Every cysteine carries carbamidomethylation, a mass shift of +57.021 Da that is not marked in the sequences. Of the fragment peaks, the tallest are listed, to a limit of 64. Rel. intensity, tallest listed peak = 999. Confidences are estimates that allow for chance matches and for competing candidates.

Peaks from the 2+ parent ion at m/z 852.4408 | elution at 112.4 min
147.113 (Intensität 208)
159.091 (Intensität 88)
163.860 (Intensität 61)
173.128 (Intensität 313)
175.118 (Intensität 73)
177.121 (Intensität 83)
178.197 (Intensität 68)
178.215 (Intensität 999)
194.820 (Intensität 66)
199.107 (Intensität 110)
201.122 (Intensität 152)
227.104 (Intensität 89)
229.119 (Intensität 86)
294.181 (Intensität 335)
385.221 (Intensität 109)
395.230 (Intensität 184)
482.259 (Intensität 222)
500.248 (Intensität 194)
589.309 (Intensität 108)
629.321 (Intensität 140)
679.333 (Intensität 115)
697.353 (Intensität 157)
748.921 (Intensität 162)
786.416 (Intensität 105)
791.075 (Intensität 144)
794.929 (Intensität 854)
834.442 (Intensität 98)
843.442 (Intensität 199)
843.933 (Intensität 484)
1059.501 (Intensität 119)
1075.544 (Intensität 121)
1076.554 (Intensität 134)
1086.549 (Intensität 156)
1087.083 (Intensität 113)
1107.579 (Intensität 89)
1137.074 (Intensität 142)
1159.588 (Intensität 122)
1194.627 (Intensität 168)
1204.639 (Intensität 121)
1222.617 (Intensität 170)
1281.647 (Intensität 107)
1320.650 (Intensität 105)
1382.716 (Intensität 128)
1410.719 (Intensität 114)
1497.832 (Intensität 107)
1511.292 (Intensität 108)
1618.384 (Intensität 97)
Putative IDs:
* DLRDKVNSFFSTFK, probability 0.99
Chemical formula: C78H118N20O23
Calculated mass: 1702.8679 Da
Intensity explained: 55%
Cleavages seen: 10 of 13
Measured neutral mass: 1702.867 Da
Ion assignments: 147.11 [y1] | 201.12 [a2] | 229.12 [b2] | 294.18 [y2] | 385.22 [b3] | 395.23 [y3] | 482.26 [y4] | 500.25 [b4] | 629.32 [y5] | 697.35 [b12-NH3++] | 786.42 [y13-NH3++] | 794.93 [y13++] | 843.44 [parent-H2O++] | 843.93 [parent-NH3++] | 1059.50 [y9-NH3] | 1075.54 [b9] | 1076.55 [y9] | 1194.63 [a10] | 1204.64 [y10] | 1222.62 [b10] | 1382.72 [a12] | 1410.72 [b12]

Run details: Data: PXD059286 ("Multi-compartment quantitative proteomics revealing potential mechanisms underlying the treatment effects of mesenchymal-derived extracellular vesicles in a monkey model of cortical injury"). Origin (species): Macaca mulatta. The sample: material: depleted plasma; health: cortical injury of primary motor cortex; time: 14 days after injury (before second infusion). Protease for the digest: trypsin. Fragmentation by HCD; spectra measured on Orbitrap Fusion Lumos.